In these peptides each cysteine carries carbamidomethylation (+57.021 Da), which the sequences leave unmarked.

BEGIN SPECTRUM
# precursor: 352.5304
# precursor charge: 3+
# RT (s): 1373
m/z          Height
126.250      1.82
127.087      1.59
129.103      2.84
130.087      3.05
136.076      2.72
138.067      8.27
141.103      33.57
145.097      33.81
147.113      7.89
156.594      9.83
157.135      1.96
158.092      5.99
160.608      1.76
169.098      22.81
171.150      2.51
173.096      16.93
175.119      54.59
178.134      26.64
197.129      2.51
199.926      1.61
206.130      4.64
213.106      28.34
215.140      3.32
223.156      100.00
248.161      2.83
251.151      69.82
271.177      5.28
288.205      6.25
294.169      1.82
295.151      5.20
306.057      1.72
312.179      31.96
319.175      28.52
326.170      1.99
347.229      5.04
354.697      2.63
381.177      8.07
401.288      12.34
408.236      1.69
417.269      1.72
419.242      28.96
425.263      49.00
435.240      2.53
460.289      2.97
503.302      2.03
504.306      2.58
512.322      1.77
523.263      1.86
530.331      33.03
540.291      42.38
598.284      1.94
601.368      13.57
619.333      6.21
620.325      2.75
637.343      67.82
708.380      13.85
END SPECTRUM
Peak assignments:
y_1	175.119
y_2	312.179
y_2^2+	156.594
y_3	425.263
y_4	540.291
y_5	637.343
y_5^2+	319.175
y_6	708.380
y_6^2+	354.697
b_2	251.151
b_4	419.242
y_1-NH3	158.092
y_2-H2O	294.169
y_2-NH3	295.151
y_3-NH3	408.236
y_4-NH3	523.263
y_5-H2O	619.333
a_2	223.156
int. PA-CO	141.103
int. PA	169.098
int. PDL	326.170
int. PAPD	381.177
Putative IDs:
#1 HIPAPDLHR (almost certain)
Modified residues: none | Formula: C47H74N16O12 | Theoretical neutral mass: 1054.5672 Da | Error: +2.0 ppm | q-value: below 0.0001 | Protein: Bifunctional purine biosynthesis protein PurH (purH, Q57B71) | Protein positions: 7-15 | Species: Brucella abortus | Measured neutral mass: 1054.569 Da | Stretches of unproven order: H1-I2

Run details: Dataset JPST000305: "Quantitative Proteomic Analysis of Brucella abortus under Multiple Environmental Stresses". Sample organism: Brucella abortus. The sample: strain: 104-M; material: cells. Digestion of the proteins employed trypsin. The instrument used was Q Exactive.